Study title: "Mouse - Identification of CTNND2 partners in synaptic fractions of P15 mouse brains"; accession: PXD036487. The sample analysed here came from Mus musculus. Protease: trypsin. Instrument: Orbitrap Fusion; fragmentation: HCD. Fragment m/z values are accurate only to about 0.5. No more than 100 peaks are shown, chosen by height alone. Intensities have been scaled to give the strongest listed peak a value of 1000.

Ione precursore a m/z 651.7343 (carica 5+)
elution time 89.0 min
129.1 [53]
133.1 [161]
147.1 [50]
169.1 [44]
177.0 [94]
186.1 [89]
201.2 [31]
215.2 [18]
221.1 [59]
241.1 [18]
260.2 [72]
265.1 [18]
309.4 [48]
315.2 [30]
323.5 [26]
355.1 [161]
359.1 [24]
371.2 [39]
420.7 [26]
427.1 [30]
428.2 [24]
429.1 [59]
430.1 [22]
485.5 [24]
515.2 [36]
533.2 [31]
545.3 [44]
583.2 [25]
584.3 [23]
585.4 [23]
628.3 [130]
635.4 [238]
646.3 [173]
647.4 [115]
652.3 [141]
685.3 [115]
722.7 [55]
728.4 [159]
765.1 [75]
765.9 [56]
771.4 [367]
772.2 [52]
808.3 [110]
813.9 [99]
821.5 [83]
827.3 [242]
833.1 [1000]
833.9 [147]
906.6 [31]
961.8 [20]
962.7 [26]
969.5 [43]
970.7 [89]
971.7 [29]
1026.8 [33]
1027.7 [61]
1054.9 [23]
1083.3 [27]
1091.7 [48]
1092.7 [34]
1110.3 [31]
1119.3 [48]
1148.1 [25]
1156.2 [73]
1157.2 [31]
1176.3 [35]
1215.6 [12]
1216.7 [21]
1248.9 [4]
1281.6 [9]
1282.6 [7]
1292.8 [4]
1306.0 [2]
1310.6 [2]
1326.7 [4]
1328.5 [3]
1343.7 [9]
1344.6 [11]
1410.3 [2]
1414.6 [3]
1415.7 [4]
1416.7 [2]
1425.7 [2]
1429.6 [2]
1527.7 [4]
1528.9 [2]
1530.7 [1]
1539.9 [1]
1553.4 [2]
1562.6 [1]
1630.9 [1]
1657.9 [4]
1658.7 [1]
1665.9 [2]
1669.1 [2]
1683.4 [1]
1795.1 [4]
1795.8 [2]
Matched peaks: 147.1 -> y1; 260.2 -> y2; 420.7 -> y6++; 969.5 -> y7; 485.5 -> y7++; 906.6 -> y14++; 970.7 -> y15++; 1091.7 -> y17++; 728.4 -> y17+++; 1156.2 -> y18++; 771.4 -> y18+++; 813.9 -> y19+++; 833.1 -> y20+++; 201.2 -> b2; 545.3 -> b5; 646.3 -> b6; 129.1 -> y1-H2O; 371.2 -> y3-H2O; 628.3 -> b6-H2O; 685.3 -> y16+++ or y5-H2O
Peptide call: LSDDNTIGQEEIQQRLAQFVEHWKELK
Chance of being right: 0.99
Elemental formula: C143H224N40O47
Explained intensity: 48%
Bonds covered: 13 of 26
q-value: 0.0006
From protein: Spectrin alpha chain, non-erythrocytic 1 (Sptan1, P16546)
Protein positions: 1830-1856
Taxon: Mus musculus
Stretches of unproven order: L1-S2, D3-N5, E11-I12, Q14-V20, H22-E25